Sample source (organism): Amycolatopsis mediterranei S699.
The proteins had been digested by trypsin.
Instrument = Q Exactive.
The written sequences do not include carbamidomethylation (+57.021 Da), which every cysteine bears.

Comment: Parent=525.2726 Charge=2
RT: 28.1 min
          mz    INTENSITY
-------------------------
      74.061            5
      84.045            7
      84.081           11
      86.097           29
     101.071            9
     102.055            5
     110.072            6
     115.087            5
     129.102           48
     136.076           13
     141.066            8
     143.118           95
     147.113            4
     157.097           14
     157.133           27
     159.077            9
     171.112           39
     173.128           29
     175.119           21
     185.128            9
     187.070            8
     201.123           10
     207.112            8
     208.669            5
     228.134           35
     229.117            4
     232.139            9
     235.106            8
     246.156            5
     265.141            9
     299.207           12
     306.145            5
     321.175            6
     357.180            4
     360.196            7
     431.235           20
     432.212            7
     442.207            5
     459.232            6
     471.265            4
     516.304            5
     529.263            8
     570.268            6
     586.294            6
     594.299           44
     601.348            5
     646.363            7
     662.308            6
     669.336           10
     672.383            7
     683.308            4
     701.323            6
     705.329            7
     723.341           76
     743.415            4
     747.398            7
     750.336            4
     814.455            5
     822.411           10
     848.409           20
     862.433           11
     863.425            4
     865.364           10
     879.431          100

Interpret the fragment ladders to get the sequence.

Precursor neutral mass is 1048.531 Da (m/z 525.2726, charge state 2+).

y series, read from the C-terminus, beginning at water plus a proton (19.018):
y1 175.119: +156.101 = R
y2 232.139: +57.020 = G
y3 360.196: +128.057 = Q
y4 431.235: +71.039 = A
y5 594.299: +163.064 = Y
y6 723.341: +129.042 = E
y7 822.411: +99.070 = V
y8 879.431: +57.020 = G
Delta (MH+ - last y): 170.11 = a gap consistent with A + V, or G + L/I

b ions: N-terminus first, starting mass one proton (1.007):
b2 171.112: +170.105 = a gap consistent with A + V, or G + L/I
b3 228.134: +57.022 = G

What the steps support is {170.105}GVEYAQGR; they leave the rest open.

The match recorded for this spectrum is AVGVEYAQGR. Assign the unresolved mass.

AV weighs 170.106, for the gap of 170.105.
Calculated mass 1048.530 Da; observed 1048.531 Da.

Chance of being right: 99%
Assigned peaks: 84.05 = E-H2O immonium, 101.07 = Q immonium, 102.06 = E immonium, 129.10 = internal VG-CO, 136.08 = Y immonium, 143.12 = a(2), 157.10 = internal VG, 171.11 = b(2), 175.12 = y(1), 201.12 = internal VE-CO, 207.11 = internal YA-CO, 228.13 = b(3), 229.12 = internal VE, 232.14 = y(2), 235.11 = internal YA, 360.20 = y(3), 431.24 = y(4), 594.30 = y(5), 705.33 = y(6)-H2O, 723.34 = y(6), 822.41 = y(7), 879.43 = y(8)